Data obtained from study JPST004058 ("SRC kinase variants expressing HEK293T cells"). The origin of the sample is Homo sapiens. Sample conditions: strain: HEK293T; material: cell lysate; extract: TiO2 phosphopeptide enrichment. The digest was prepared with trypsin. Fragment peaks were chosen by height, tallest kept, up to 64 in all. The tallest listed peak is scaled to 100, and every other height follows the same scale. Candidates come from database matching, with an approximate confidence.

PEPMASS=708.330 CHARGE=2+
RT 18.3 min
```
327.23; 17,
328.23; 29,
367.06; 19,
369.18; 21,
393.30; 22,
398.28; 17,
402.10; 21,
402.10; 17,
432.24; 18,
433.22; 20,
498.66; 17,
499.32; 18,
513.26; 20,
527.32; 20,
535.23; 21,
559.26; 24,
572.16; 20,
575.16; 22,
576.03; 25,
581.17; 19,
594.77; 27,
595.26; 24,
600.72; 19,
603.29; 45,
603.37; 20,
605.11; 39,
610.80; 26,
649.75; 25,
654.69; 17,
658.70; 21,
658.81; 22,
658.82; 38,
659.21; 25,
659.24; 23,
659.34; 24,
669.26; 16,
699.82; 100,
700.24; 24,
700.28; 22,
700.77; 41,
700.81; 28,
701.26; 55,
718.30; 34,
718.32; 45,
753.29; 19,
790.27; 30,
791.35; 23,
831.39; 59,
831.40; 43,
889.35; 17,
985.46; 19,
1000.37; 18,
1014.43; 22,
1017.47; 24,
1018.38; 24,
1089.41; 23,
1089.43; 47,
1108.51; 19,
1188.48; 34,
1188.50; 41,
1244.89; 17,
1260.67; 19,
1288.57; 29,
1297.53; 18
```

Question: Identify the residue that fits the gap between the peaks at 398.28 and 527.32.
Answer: The distance between the peaks is 129.04, which fits the residue mass of glutamate (E), 129.04.

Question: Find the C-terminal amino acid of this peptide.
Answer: Arginine, symbol R.

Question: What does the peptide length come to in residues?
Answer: Peptide length = 11 residues.

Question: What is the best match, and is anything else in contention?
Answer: KVVAEVY(ph)DQER
Certainty: 99%
Other possibilities: none found

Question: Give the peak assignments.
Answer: 790.27 -> y5+; 889.35 -> y6+; 1018.38 -> y7+; 1089.43 -> y8+; 1188.50 -> y9+; 398.28 -> b4+; 527.32 -> b5+; 1000.37 -> y7-H2O+; 659.34 -> precursor-H3PO4++; 699.82 -> precursor-NH3++

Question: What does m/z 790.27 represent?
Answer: The ion observed at m/z 790.27 is y5+. It represents the last 5 residues (YDQER), charge 1+.